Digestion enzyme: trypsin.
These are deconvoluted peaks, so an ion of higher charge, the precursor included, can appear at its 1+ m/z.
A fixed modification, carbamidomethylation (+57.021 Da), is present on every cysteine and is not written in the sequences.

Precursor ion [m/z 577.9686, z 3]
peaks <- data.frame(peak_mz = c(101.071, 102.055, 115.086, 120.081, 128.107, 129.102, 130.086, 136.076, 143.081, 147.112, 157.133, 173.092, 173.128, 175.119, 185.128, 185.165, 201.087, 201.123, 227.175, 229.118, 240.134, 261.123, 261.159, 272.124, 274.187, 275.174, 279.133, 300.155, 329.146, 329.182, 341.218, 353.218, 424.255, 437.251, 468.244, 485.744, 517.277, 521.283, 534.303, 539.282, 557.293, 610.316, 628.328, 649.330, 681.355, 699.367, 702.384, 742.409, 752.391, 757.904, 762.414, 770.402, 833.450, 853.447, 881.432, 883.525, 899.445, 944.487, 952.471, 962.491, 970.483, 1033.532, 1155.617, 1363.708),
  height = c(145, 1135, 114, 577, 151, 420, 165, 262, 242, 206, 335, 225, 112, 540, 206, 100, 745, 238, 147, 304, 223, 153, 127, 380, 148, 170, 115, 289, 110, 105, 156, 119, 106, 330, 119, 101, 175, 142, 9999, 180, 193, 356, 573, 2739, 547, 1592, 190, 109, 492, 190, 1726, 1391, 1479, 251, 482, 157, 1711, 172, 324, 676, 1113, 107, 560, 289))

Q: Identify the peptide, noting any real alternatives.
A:
- EKIDAAAAEALDPYVR, 0.99

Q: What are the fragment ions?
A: 534.303: y4 | 649.330: y5 | 762.414: y6 | 899.445: b9 | 699.367: b7 | 833.450: y7 | 770.402: b8 | 102.055: a1 | 970.483: b10 | 201.087: AE internal | 962.491: y8 | 628.328: b6 | 681.355: b7-H2O | 175.119: y1 | 752.391: b8-H2O | 881.432: b9-H2O | 272.124: AAE internal | 610.316: b6-H2O | 157.133: AL-CO internal | 437.251: y3 | 952.471: b10-H2O | 229.118: ID internal | 300.155: IDA internal | 136.076: Imm-Y | 143.081: AA internal | 201.123: ID-CO internal | 173.092: AE-CO internal | 240.134: b2-H2O | 185.128: AL internal | 557.293: b5 | 539.282: b5-H2O | 944.487: y8-H2O | 261.123: PY internal | 274.187: y2 | 468.244: b4-H2O | 353.218: b3-H2O | 115.086: AA-CO internal | 329.146: DAAA internal | 742.409: a8 | 1033.532: y9 | 485.744: b10^2+

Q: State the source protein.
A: Serrate RNA effector molecule isoform X1 (LOC104214238, A0A1U7VB37, Nicotiana sylvestris), residues 488 to 503 (not unique: other genes encoding it, 2).

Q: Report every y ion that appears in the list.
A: y1, y2, y3, y4, y5, y6, y7, y8 and y9.

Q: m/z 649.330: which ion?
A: For m/z 649.330, the assignment is y5: the last 5 residues (DPYVR), charge 1+.